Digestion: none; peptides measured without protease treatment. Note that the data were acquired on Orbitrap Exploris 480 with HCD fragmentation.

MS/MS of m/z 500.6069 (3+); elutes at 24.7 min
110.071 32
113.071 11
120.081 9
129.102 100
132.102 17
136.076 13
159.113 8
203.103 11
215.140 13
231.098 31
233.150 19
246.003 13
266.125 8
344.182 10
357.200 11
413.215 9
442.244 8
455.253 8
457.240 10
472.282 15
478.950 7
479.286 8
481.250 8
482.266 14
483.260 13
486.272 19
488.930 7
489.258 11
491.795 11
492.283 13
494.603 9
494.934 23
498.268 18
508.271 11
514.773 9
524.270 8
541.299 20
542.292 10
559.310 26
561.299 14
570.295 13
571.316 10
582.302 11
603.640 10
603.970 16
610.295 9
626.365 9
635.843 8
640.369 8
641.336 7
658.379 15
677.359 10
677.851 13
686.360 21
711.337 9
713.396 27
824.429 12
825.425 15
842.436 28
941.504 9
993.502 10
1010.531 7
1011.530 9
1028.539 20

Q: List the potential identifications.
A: KTEISVESKHQTL - 99%

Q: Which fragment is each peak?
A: {"110.071": "imm. H", "132.102": "y_1", "203.103": "int TE-CO", "215.140": "y_2-H2O", "231.098": "int TE", "233.150": "y_2", "266.125": "int HQ", "344.182": "y_3-NH3", "357.200": "y_6(2+)", "413.215": "y_7-NH3(2+)", "455.253": "b_4-NH3", "472.282": "b_4", "481.250": "int SKHQ", "494.603": "p-H2O(3+)", "494.934": "p-NH3(3+)", "498.268": "y_4", "514.773": "y_9(2+)", "541.299": "b_5-H2O", "559.310": "b_5", "561.299": "b_10-H2O(2+)", "571.316": "y_10(2+)", "626.365": "y_5", "635.843": "y_11(2+)", "640.369": "b_6-H2O", "658.379": "b_6", "677.359": "y_12-H2O(2+)", "677.851": "y_12-NH3(2+)", "686.360": "y_12(2+)", "713.396": "y_6", "824.429": "y_7-H2O", "842.436": "y_7", "941.504": "y_8", "1010.531": "y_9-H2O", "1011.530": "y_9-H2O iso1", "1028.539": "y_9"}

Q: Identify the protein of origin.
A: Twinfilin-2 (TWF2, Q6IBS0, Homo sapiens), residues 163 to 175.

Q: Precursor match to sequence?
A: Theory gives m/z 500.6070; the error is then -0.2 ppm.

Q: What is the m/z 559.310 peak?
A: The ion b_5 gives the peak at m/z 559.310; it corresponds to the first 5 residues (KTEIS), charge 1+.